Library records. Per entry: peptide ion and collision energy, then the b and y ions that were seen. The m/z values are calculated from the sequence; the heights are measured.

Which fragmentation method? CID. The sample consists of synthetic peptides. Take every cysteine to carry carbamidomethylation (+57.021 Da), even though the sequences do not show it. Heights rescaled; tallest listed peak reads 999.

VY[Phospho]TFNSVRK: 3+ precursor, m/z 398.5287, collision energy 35
147.113	40	y1
201.645	20	y3^2
245.161	120	y4^2
302.182	80	y5^2
303.214	140	y2
343.105	280	b2
375.716	90	y6^2
402.282	40	y3
426.240	789	y7^2
444.153	150	b3
489.314	390	y4
524.237	160	b8^2
547.755	999	y8^2
591.221	200	b4
603.357	90	y5
705.264	90	b5
750.426	10	y6
792.296	20	b6

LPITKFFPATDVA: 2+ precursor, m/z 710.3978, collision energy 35
211.144	10	b2
324.228	20	b3
405.198	20	y4
425.276	20	b4
508.302	20	b9^2
553.371	70	b5
558.826	60	b10^2
573.288	559	y6
605.329	20	y11^2
616.340	929	b11^2
653.856	130	y12^2
665.874	999	b12^2
700.439	140	b6
720.356	50	y7
847.508	749	b7
867.425	40	y8
944.560	40	b8
995.520	40	y9
1015.598	90	b9
1096.567	80	y10
1116.645	80	b10
1209.651	30	y11
1231.672	90	b11

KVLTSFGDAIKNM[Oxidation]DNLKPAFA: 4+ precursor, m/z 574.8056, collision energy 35
237.123	87	y2
341.255	43	b3
405.213	87	y4
424.729	43	b8^2
442.302	87	b4
460.248	261	b9^2
474.587	43	b13^3
483.590	87	y13^3
511.752	87	y9^2
512.929	87	b14^3
516.790	261	b10^2
521.933	174	y14^3
529.334	87	b5
533.308	261	y5
540.940	87	y15^3
550.943	261	b15^3
588.638	174	b16^3
618.973	87	y17^3
631.336	43	b17^3
632.821	391	y11^2
646.392	130	y6
652.656	43	y18^3
676.403	174	b6
687.366	999	b19^3
689.363	478	y12^2
690.351	174	y19^3
711.376	130	b13^2
723.373	87	y20^3
724.882	217	y13^2
733.424	87	b7
760.435	130	y7
768.890	174	b14^2
782.395	261	y14^2
810.906	174	y15^2
825.911	217	b15^2
848.451	87	b8
882.453	521	b16^2
919.488	87	b9
1032.572	87	b10

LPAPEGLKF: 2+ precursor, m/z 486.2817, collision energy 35
166.086	190	y1
211.144	110	b2
282.181	100	b3
294.181	60	y2
345.695	110	y6^2
379.234	10	b4
381.213	130	y7^2
403.742	120	b8^2
407.265	30	y3
429.740	999	y8^2
464.287	130	y4
508.277	30	b5
565.298	50	b6
593.329	70	y5
678.382	220	b7
690.382	400	y6
761.419	250	y7
806.477	170	b8
858.472	120	y8

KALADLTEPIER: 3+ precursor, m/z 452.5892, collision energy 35
175.119	40	y1
257.653	819	y4^2
304.162	70	y2
306.689	20	b6^2
313.223	50	b3
322.174	80	y5^2
357.213	240	b7^2
372.698	90	y6^2
384.261	10	b4
417.246	50	y3
421.735	569	b8^2
429.240	10	y7^2
470.261	20	b9^2
499.287	60	b5
514.298	999	y4
612.372	130	b6
614.333	20	y11^2
643.341	130	y5
713.419	130	b7
744.389	20	y6
842.462	270	b8

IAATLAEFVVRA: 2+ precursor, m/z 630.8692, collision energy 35
246.156	40	y2
256.166	20	b3
345.224	50	y3
357.213	30	b4
444.293	40	y4
452.766	30	y8^2
470.297	50	b5
538.809	10	y10^2
541.334	30	b6
586.345	999	b11^2
591.361	60	y5
670.377	20	b7
720.404	70	y6
791.441	130	y7
817.445	20	b8
904.525	40	y8
916.514	50	b9
1005.573	20	y9
1015.582	60	b10
1076.610	30	y10

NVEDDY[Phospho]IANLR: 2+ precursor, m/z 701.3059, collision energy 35
214.119	160	b2
288.203	180	y2
343.161	190	b3
402.246	400	y3
458.188	90	b4
472.716	20	y7^2
473.283	609	y4
530.229	20	y8^2
573.215	120	b5
586.367	400	y5
594.750	430	y9^2
644.284	230	y10^2
816.245	150	b6
829.397	270	y6
929.329	200	b7
944.424	290	y7
1000.366	150	b8
1059.451	979	y8
1114.409	110	b9
1188.493	999	y9
1227.493	150	b10

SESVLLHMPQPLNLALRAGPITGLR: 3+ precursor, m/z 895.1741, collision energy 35
357.219	10	y7^2
470.788	20	y9^2
516.266	20	b5
562.849	10	y11^2
610.311	10	b11^2
619.391	10	y12^2
629.350	30	b6
656.409	30	y6
676.412	10	y13^2
713.430	40	y7
723.874	30	b13^2
732.954	10	y14^2
766.409	170	b7
780.416	30	b14^2
781.480	160	y15^2
784.468	100	y8
815.935	30	b15^2
845.510	50	y16^2
872.477	60	b16^2
950.527	40	b17^2
959.556	789	y18^2
994.503	10	b9
1014.557	20	b19^2
1028.086	999	y19^2
1053.653	20	y10
1063.083	10	b20^2
1084.628	300	y20^2
1119.625	10	b21^2
1122.561	30	b10
1124.690	10	y11
1141.170	130	y21^2
1170.149	10	b22^2
1190.704	10	y22^2
1198.660	10	b23^2
1219.614	20	b11
1234.220	20	y23^2
1255.202	20	b24^2

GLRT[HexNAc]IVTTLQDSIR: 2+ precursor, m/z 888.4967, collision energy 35
327.214	50	b3
375.235	490	y3
490.262	70	y4
573.330	40	y10^2
618.321	80	y5
631.341	40	b4
643.869	70	b10^2
701.383	30	b11^2
731.405	130	y6
744.425	10	b5
801.441	50	b13^2
803.444	110	y12^2
832.452	569	y7
843.493	190	b6
859.986	280	y13^2
933.500	140	y8
1032.568	220	y9
1045.589	20	b8
1145.652	110	y10
1158.673	50	b9
1286.731	60	b10
1401.758	999	b11
1449.780	110	y11
1488.790	60	b12
1601.875	180	b13

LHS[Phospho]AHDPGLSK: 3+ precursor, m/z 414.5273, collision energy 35
147.113	30	y1
209.578	20	b3^2
234.145	100	y2
251.150	420	b2
308.669	30	y6^2
313.626	290	b5^2
347.229	20	y3
371.139	999	b6^2
377.198	509	y7^2
404.250	70	y4
448.177	50	b8^2
496.216	160	y9^2
501.303	829	y5
504.719	70	b9^2
548.235	50	b10^2
564.745	170	y10^2
616.330	130	y6
626.245	30	b5
741.272	50	b6

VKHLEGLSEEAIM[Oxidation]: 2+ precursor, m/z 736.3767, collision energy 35
279.137	120	y2
332.692	20	b6^2
350.174	40	y3
365.230	10	b3
478.314	70	b4
479.217	20	y4
561.793	30	b10^2
597.312	350	b11^2
607.356	160	b5
608.260	20	y5
653.854	999	b12^2
664.378	20	b6
686.842	20	y12^2
695.292	320	y6
777.462	380	b7
808.376	20	y7
864.494	120	b8
865.397	170	y8
993.536	50	b9
994.440	120	y9
1107.524	30	y10
1122.579	120	b10
1193.616	190	b11
1306.700	240	b12

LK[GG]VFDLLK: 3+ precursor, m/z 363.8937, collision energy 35
147.113	40	y1
178.618	140	b2^2
187.144	30	y3^2
228.152	90	b3^2
244.658	40	y4^2
260.197	120	y2
301.687	110	b4^2
318.192	160	y5^2
356.229	330	b2
373.281	180	y3
415.742	70	b6^2
455.298	120	b3
472.284	20	b7^2
488.308	999	y4
602.366	30	b4
635.376	350	y5
717.393	50	b5
734.445	160	y6
830.477	20	b6

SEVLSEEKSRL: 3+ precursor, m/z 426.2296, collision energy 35
217.082	500	b2
316.150	104	b3
316.690	125	y5^2
375.235	21	y3
481.269	916	y8^2
530.803	999	y9^2
573.293	21	b10^2
595.325	83	y10^2

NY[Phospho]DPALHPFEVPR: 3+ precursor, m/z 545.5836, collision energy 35
175.119	30	y1
272.172	20	y2
358.080	490	b2
371.240	60	y3
372.706	270	y6^2
441.235	150	y7^2
446.173	230	b7^2
473.107	310	b3
494.700	20	b8^2
497.777	80	y8^2
500.283	90	y4
533.296	140	y9^2
568.234	10	b9^2
570.160	10	b4
581.822	999	y10^2
632.755	40	b10^2
639.336	809	y11^2
641.197	60	b5
647.351	40	y5
682.290	20	b11^2
730.816	50	b12^2
744.404	260	y6
754.281	60	b6
760.850	480	y12^2
881.463	50	y7
891.340	70	b7